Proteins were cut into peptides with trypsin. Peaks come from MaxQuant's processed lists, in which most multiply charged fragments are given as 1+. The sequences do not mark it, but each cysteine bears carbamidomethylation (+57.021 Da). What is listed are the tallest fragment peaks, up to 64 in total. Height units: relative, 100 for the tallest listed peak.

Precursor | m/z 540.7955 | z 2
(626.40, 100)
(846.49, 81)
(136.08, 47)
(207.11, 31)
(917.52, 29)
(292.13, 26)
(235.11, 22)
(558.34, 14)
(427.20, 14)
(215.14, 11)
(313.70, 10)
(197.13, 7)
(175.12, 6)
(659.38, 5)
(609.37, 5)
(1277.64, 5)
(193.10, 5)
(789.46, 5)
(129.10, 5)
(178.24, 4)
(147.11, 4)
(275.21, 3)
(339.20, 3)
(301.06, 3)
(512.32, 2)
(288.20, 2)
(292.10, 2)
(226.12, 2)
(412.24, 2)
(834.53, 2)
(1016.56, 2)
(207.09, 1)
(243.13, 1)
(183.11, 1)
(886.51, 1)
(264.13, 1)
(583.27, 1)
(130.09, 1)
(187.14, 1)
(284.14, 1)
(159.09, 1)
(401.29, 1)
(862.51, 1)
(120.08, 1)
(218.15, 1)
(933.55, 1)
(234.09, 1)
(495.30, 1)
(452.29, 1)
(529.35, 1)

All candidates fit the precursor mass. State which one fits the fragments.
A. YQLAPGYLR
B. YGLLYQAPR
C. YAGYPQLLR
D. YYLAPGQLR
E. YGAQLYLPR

Final answer: C, YAGYPQLLR. Matched b and y ion counts: 5 for A, 2 for B, 11 for C, 3 for D and 4 for E.

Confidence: secure, 99%
What each peak is:
Imm-Y: 136.08
y1+: 175.12
a2+: 207.11
internal PQ: 226.12
b2+: 235.11
a3+: 264.13
y2+: 288.20
b3+: 292.13
y5++: 313.70
internal PQL: 339.20
y3+: 401.29
y4-NH3+: 512.32
y4+: 529.35
y5-NH3+: 609.37
y5+: 626.40
y6+: 789.46
y7+: 846.49
y8+: 917.52